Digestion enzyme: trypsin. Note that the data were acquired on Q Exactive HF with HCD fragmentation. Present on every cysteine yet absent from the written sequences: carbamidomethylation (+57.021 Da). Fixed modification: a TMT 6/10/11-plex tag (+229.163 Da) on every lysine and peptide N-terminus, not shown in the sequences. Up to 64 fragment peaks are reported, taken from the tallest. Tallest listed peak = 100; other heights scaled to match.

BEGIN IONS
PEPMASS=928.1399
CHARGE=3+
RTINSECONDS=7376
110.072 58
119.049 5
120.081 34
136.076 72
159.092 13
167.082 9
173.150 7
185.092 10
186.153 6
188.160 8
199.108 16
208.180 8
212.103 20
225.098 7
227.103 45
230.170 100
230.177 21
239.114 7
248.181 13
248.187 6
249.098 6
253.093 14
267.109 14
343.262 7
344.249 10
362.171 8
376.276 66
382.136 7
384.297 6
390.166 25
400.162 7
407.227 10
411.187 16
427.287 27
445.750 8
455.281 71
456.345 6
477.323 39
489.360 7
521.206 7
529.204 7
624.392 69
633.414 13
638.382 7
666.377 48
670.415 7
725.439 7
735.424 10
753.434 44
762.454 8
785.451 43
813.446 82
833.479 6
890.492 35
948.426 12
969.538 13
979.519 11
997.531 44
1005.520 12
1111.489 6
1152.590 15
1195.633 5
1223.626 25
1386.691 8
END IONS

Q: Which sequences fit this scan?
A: PQPNFPSPEYMIFDHEFTK
Probability: 99%

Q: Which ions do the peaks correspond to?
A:
H immonium	110.072
F immonium	120.081
Y immonium	136.076
internal PS-H2O	167.082
internal PS	185.092
internal PE-CO	199.108
internal PN	212.103
internal DH-CO	225.098
internal PE	227.103
cleaved tag	230.170
internal HE-CO	239.114
internal HE-H2O	249.098
internal DH	253.093
internal HE	267.109
y1	376.276
internal DHE	382.136
internal PEY	390.166
internal FDH	400.162
internal PSPE	411.187
a2	427.287
y5^2	445.750
b2	455.281
y2	477.323
internal PEYM	521.206
internal FDHE	529.204
y3	624.392
a4	638.382
b4	666.377
y4-H2O	735.424
y4	753.434
a5	785.451
b5	813.446
y5	890.492
a7	969.538
b7-H2O	979.519
b7	997.531
y6	1005.520
y7	1152.590
a9	1195.633
b9	1223.626
b10	1386.691

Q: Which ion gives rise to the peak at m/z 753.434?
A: At m/z 753.434 the ion is y4, which denotes the last 4 residues (EFTK), charge 1+.

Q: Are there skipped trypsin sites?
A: No missed cleavages.

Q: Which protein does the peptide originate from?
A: General vesicular transport factor p115 (USO1, O60763), residues 597 to 615.